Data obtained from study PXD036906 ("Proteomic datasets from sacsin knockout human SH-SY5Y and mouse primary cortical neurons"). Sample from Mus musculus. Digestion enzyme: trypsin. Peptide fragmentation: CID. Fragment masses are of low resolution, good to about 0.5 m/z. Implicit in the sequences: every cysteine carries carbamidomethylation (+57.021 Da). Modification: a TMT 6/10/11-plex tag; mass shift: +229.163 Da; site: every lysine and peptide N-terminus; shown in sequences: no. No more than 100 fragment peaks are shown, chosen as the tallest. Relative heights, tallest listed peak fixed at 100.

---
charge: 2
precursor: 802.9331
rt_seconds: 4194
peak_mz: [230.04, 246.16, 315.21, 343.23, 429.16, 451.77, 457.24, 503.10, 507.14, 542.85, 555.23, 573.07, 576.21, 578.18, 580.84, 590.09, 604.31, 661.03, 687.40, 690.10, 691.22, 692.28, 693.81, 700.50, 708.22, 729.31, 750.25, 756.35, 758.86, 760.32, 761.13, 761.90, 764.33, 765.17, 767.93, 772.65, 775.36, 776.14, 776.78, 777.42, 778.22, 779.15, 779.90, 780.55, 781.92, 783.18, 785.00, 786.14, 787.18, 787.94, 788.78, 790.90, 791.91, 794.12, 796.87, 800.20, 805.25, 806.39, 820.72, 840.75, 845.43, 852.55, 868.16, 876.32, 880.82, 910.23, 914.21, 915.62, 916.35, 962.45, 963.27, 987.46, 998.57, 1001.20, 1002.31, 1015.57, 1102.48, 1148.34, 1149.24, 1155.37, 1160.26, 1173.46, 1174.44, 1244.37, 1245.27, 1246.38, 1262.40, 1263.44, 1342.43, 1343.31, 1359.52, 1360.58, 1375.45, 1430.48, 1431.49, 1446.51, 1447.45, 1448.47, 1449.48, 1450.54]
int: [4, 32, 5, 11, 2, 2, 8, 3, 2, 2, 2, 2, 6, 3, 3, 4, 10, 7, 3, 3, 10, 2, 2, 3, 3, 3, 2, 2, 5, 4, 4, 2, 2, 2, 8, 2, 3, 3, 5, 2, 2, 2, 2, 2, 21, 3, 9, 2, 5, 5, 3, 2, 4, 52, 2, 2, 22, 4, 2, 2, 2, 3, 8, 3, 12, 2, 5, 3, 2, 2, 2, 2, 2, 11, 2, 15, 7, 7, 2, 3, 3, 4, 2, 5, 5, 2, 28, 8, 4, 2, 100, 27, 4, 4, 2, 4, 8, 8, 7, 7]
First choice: INFSNPLSAADAR
Certainty: confident, 99%
Could also be: none close
Modified residues: only the fixed ones
Calculated mass: 1603.8521 Da
Precursor error: -0.3 ppm
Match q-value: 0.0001
Protein: Calcipressin-1 (Rcan1, Q9JHG6)
Residues: 109-121
Residues whose order the peaks leave open: P6-L7, A10-D11
Fragment ions: y(2) (246.16), a(1) (315.21), b(1) (343.23), b(2) (457.24), y(5) (503.10), y(6)-NH3 (573.07), a(3) (576.21), y(6) (590.09), b(3) (604.31), b(4) (691.22), b(4) 13C (692.28), a(5) (777.42), y(8)-NH3 (783.18), b(5)-H2O (787.18), parent-H2O 2+ (794.12), b(5) (805.25), b(5) 13C (806.39), y(9) (914.21), a(7) (987.46), y(10) (1001.20), y(10) 13C (1002.31), b(7) (1015.57), b(8) (1102.48), y(11) (1148.34), y(11) 13C (1149.24), b(9)-H2O (1155.37), b(9) (1173.46), b(9) 13C (1174.44), y(12) (1262.40), y(12) 13C (1263.44), b(11) (1359.52), b(11) 13C (1360.58), b(12) (1430.48), b(12) 13C (1431.49)